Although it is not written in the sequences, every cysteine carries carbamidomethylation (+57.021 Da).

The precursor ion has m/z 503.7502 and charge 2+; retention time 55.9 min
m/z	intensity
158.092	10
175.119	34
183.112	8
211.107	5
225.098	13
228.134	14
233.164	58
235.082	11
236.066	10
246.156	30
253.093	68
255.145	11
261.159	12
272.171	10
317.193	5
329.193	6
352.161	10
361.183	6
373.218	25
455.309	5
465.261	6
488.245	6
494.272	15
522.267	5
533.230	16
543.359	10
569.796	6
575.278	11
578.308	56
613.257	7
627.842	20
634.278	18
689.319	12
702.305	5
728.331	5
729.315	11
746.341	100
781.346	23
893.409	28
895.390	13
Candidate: LFGNSDTPR
Match confidence: high, 99%
Alternatives: -
Molecular formula: C43H67N13O15
Calculated mass: 1005.4880 Da
Error: -2.1 ppm
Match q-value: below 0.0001
Species: Ruegeria pomeroyi
Fragment assignments: 746.341: y7, 233.164: a2, 175.119: y1, 893.409: y8, 373.218: y3, 634.278: b6, 261.159: b2, 689.319: y6, 575.278: y5, 255.145: y2-17, 729.315: y7-17, 158.092: y1-17, 272.171: y2, 488.245: y4, 728.331: y7-18
Probable second peptide in the scan: INFTGDDAR (2+, m/z 504.74): 228.134: b2, 246.156: y2, 361.183: y3, 533.230: y5, 781.346: y7, 895.390: y8

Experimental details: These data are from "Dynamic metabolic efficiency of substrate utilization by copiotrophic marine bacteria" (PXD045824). Species in the dataset: Alteromonas macleodii and Ruegeria pomeroyi DSS-3. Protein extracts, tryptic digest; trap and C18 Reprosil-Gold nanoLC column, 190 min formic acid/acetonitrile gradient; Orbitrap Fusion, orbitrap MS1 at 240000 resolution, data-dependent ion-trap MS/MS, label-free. Recorded for this sample: strain: DSS-3; material: cells; medium: acetate. The protein sample was treated with trypsin for digestion. Run on Orbitrap Fusion.